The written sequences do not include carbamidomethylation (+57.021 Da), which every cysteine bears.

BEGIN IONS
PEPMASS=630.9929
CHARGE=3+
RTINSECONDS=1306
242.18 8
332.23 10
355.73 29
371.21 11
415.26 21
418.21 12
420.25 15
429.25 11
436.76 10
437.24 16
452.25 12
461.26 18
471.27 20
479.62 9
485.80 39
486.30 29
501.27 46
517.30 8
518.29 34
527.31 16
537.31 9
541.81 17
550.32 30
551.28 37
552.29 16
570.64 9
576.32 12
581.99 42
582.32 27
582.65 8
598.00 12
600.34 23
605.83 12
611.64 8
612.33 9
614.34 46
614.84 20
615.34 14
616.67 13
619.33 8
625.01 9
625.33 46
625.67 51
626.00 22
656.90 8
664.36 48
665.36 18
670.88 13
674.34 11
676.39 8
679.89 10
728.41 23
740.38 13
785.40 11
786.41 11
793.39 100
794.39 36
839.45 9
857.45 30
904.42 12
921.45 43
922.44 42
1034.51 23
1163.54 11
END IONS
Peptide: RTNEKVELQELNDRF
Probability: 99%
Modified residues: none
Chemical formula: C80H131N25O28
Explained intensity: 52%
Backbone bonds with an ion: 9 of 14
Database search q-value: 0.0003
Specificity: one end was not made by the enzyme
Assignments: [(437.24, "y3"), (551.28, "y4"), (664.36, "y5"), (793.39, "y6"), (921.45, "y7"), (461.26, "y7++"), (1034.51, "y8"), (1163.54, "y9"), (582.32, "y9++"), (501.27, "b4"), (728.41, "b6"), (857.45, "b7"), (429.25, "b7++"), (485.80, "b8++"), (614.34, "b10++"), (670.88, "b11++"), (785.40, "b13++"), (904.42, "y7-NH3"), (612.33, "b5-NH3"), (839.45, "b7-H2O"), (420.25, "b7-H2O++ or y3-NH3"), (625.33, "p-H2O+++"), (552.29, "y4 iso1"), (665.36, "y5 iso1"), (794.39, "y6 iso1")]

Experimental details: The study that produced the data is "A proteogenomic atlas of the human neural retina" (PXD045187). Sampled organism(s): Homo sapiens. Proteogenomic atlas of the healthy human neural retina, combining long-read RNA sequencing, whole-genome sequencing and shotgun proteomics to find novel transcript and protein isoforms. Neural retina from three donors without visual impairment was digested with several proteases to maximise coverage and searched against a custom database of predicted novel open reading frames. Sample details: material: neural retina; clinical group: healthy (no visual impairment). Cleaved with chymotrypsin. The peptides were measured on timsTOF Pro 2. Fragments were measured at unit resolution, so match them within 0.5 m/z.